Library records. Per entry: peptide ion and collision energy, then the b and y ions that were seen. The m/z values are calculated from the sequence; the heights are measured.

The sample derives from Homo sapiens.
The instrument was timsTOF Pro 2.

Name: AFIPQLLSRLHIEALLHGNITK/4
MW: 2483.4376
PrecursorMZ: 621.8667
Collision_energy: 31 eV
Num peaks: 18
219.113 67 b2
332.197 73 b3
475.287 68 y4
483.790 78 y9^2+
532.309 83 y5
669.368 54 y6
670.392 48 b6
695.422 65 b12^2+
782.452 46 y7
851.492 100 y15^2+
852.004 61 b15^2+
895.536 29 y8
908.034 90 y16^2+
908.546 70 b16^2+
964.576 33 y17^2+
966.573 42 y9
1028.605 72 y18^2+
1095.616 39 y10

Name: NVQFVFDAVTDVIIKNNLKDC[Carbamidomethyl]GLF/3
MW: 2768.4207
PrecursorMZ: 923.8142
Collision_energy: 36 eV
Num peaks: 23
336.192 100 y3
342.177 83 b3
489.246 34 b4
496.222 51 y4
588.314 38 b5
661.350 65 y11^2+
717.892 64 y12^2+
739.344 36 y6
824.940 93 y14^2+
850.409 40 b7
875.464 65 y15^2+
960.517 81 y17^2+
966.471 48 y8
1018.030 78 y18^2+
1020.515 56 b9
1080.514 44 y9
1091.564 66 y19^2+
1121.563 17 b10
1141.099 67 y20^2+
1214.633 76 y21^2+
1217.625 85 b21^2+
1278.662 38 y22^2+
1648.873 51 y14

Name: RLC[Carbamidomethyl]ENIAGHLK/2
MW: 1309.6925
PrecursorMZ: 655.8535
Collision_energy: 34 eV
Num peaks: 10
260.197 64 y2
397.256 100 y3
525.314 74 y5
559.266 38 b4
638.398 37 y6
786.393 69 b6
857.430 39 b7
914.451 83 b8
1051.510 88 b9
1164.594 54 b10

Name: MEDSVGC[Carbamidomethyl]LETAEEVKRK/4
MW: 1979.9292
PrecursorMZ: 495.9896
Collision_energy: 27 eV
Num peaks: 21
261.090 35 b2
303.214 38 y2
394.735 52 y6^2+
430.253 62 y7^2+
431.309 34 y3
463.149 26 b4
480.777 57 y8^2+
530.377 40 y4
545.299 32 y9^2+
562.218 39 b5
601.841 58 y10^2+
619.239 45 b6
659.420 22 y5
681.856 35 y11^2+
710.367 85 y12^2+
779.270 39 b7
788.462 70 y6
803.417 100 y14^2+
859.500 32 y7
960.547 41 y8
1089.590 33 y9

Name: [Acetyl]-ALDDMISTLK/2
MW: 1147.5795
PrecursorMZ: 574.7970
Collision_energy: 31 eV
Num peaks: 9
260.197 100 y2
342.166 95 b3
361.245 73 y3
448.277 58 y4
561.361 63 y5
692.401 70 y6
807.428 34 y7
922.455 87 y8
1035.539 44 y9

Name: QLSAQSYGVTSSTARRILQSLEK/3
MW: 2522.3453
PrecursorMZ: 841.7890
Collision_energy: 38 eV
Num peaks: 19
242.150 51 b2
276.155 36 y2
329.182 67 b3
400.219 32 b4
528.278 55 b5
607.372 77 y10^2+
615.310 61 b6
795.452 47 y14^2+
844.986 5 y15^2+
873.497 67 y16^2+
955.029 59 y17^2+
998.545 100 y18^2+
1062.574 45 y19^2+
1068.064 6 b20^2+
1098.093 39 y20^2+
1124.606 39 b21^2+
1141.609 58 y21^2+
1189.127 91 b22^2+
1198.151 45 y22^2+

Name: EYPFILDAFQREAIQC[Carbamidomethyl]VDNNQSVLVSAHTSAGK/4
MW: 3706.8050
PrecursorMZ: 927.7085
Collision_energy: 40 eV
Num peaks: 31
293.113 76 b2
300.659 85 y6^2+
362.203 31 y4
485.769 40 y10^2+
535.304 78 y11^2+
537.234 45 b4
578.820 88 y12^2+
600.310 46 y6
650.318 42 b5
671.347 34 y7
699.870 51 y14^2+
755.372 52 b12^2+
756.892 82 y15^2+
758.379 54 y8
763.403 29 b6
790.891 50 b13^2+
814.405 100 y16^2+
857.448 62 y9
943.955 43 y18^2+
949.467 49 b8
970.532 36 y10
1007.984 77 y19^2+
1069.600 12 y11
1156.632 34 y12
1164.566 50 y22^2+
1380.695 33 b11
1415.699 69 y26^2+
1512.776 27 y15
1529.754 39 y28^2+
1580.774 19 b13
1627.803 27 y16

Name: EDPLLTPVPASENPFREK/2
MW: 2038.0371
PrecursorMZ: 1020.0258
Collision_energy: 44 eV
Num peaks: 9
455.214 100 b4
568.298 70 b5
669.345 79 b6
676.378 54 y5
865.467 89 b8
1174.585 56 y10
1370.706 70 y12
1471.754 48 y13
1584.838 42 y14

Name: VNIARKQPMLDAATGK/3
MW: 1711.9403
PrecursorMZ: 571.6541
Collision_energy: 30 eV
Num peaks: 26
204.134 34 y2
214.119 4 b2
305.182 40 y3
327.203 42 b3
341.722 29 b6^2+
376.219 33 y4
405.751 83 b7^2+
447.256 58 y5
452.234 100 y9^2+
554.341 21 b5
562.283 35 y6
633.853 29 b11^2+
658.361 44 y12^2+
675.367 36 y7
682.436 30 b6
693.880 84 y13^2+
704.890 39 b13^2+
750.422 11 y14^2+
755.414 29 b14^2+
783.925 28 b15^2+
806.408 28 y8
807.443 59 y15^2+
810.494 53 b7
903.460 59 y9
1031.519 19 y10
1151.672 27 b10